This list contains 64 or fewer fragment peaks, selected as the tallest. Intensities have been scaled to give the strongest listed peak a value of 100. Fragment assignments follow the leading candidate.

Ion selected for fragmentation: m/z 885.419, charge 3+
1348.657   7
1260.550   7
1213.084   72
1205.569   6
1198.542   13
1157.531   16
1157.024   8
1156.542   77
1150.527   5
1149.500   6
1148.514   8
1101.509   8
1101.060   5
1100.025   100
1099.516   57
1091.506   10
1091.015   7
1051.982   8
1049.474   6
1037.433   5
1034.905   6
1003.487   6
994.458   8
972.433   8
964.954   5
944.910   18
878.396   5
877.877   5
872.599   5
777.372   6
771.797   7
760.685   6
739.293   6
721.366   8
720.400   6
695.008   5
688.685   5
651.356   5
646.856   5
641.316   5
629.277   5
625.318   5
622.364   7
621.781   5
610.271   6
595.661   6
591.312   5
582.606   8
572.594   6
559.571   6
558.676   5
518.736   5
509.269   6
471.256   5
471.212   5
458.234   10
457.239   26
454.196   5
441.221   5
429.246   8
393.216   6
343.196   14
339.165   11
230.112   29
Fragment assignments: y18++ 13C at 1100.025, y19++ at 1156.542, y20++ at 1213.084, y18++ at 1099.516, b2 at 230.112, b4 at 457.239, y15++ at 944.910, b3 at 343.196, a4 at 429.246, y16++ at 994.458, y7 at 972.433, y10 at 1260.550, y18-NH3++ at 1091.015, y10-H2O++ at 621.781
Top hit: TQLNPLVEEEQLSSNC[Carbamidomethyl]VC[Carbamidomethyl]QIHR, strong
PTMs: carbamidomethylation on C16 and carbamidomethylation on C18
Calculated monoisotopic mass: 2653.2588 Da
Matched intensity: 57%
Bonds covered: 7 of 21
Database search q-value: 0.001
Protein: Replication protein A 70 kDa DNA-binding subunit (RPA1, P27694)
Location: 60-81
Neutral mass: 2653.235 Da
Specificity: one end was not made by the enzyme
Order not fixed by the main ion series: T1-Q2, P5-L6, E8-L12, S13-N15, C16-R22

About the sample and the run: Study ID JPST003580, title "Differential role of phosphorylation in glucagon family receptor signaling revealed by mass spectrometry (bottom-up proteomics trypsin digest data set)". The material is from Homo sapiens. Proteins were digested with trypsin.